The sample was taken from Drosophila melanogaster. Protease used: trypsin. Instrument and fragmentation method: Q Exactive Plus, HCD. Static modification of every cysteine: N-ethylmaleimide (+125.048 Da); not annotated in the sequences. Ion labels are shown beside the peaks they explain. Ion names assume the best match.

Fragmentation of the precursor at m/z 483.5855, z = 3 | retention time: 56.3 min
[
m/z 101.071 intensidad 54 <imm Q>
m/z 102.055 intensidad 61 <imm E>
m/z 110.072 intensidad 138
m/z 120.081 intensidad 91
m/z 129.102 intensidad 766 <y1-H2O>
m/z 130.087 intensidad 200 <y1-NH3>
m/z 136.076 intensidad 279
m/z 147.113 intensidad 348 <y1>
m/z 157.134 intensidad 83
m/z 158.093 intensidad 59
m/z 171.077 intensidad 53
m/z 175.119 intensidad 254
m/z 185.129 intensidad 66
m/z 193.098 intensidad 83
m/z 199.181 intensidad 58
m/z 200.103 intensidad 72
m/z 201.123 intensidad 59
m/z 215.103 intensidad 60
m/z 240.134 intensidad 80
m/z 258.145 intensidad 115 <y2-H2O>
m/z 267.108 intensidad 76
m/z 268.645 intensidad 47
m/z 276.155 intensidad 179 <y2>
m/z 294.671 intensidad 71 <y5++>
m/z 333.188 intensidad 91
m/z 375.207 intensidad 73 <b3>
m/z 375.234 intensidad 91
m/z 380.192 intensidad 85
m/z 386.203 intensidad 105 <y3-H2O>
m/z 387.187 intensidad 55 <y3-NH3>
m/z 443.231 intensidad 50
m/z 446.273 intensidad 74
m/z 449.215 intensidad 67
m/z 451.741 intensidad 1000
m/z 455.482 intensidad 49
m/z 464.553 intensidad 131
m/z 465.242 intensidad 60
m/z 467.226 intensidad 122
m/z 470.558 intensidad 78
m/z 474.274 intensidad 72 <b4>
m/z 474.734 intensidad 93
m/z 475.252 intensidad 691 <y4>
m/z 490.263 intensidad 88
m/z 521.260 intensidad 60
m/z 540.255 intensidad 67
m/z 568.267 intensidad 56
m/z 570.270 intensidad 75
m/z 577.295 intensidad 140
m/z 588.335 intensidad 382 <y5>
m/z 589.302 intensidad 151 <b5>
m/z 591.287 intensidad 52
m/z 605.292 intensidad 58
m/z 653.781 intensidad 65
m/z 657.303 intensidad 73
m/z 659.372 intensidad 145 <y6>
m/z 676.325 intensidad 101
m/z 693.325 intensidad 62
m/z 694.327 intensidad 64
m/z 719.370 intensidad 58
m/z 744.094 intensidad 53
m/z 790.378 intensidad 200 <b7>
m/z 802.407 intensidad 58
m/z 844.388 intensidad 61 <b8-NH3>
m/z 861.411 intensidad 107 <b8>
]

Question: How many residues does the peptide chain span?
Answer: The peptide has 13 residues.

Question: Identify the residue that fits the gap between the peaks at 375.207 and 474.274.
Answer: gap=99.067; residue=valine (V); residue mass=99.068

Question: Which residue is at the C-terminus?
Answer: The residue is lysine (K).

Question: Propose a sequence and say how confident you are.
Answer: KM(+15.99)VVDSNALAQEK
Assignment confidence: confident, 99%
Close rivals: none found

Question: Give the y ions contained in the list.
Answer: y1, y2, y4, y5 and y6.